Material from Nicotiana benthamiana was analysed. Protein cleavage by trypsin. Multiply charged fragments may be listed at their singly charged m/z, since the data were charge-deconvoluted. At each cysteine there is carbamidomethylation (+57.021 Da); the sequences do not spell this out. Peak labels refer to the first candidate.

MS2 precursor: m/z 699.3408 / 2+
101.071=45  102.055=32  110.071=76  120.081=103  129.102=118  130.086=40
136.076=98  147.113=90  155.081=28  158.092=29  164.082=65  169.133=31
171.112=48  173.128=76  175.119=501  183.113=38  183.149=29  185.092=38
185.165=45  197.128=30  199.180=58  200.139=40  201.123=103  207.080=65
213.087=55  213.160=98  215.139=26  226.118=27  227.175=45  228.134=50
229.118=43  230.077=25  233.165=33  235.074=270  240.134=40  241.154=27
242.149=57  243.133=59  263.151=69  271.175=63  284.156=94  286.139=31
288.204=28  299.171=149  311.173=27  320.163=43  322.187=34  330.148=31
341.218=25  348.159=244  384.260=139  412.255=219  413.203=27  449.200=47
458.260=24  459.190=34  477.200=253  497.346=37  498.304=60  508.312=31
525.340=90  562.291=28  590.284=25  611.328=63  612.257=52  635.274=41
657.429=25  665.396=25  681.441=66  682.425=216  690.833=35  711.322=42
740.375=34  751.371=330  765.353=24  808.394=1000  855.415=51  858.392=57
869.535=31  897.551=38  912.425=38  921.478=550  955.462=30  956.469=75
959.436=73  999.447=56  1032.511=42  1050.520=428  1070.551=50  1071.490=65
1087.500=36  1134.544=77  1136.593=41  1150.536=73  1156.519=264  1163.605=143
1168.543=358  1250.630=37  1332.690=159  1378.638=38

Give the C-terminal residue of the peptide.
Arginine (R)

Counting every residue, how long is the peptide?
A total of 13 residues.

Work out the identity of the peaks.
102.055 imm. E
120.081 imm. F
155.081 int. GP
158.092 y1-NH3
171.112 int. IG
173.128 int. SL-CO
175.119 y1
183.113 int. SL-H2O
185.092 int. PS
201.123 int. SL
207.080 a2
215.139 int. LE-CO
235.074 b2
243.133 int. LE
320.163 a3
330.148 b3-H2O
348.159 b3
413.203 b4-CH4SO
459.190 b4-H2O
477.200 b4
562.291 a5
590.284 b5
751.371 y7
808.394 y8
921.478 y9
1032.511 y10-H2O
1050.520 y10
1163.605 y11
1250.630 y12

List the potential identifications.
M(ox)SLEIGPSSFASR
Posterior probability: 0.99

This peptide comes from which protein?
Surfeit locus protein 2 (LOC104221906, A0A1U7VU03, Nicotiana sylvestris), residues 251 to 263 (other genes whose proteins hold it: 1).

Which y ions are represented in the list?
y1, y7, y8, y9, y10, y11 and y12.

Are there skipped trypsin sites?
There are none.

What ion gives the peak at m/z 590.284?
Identity of m/z 590.284: b5 - the first 5 residues (MSLEI), charge 1+.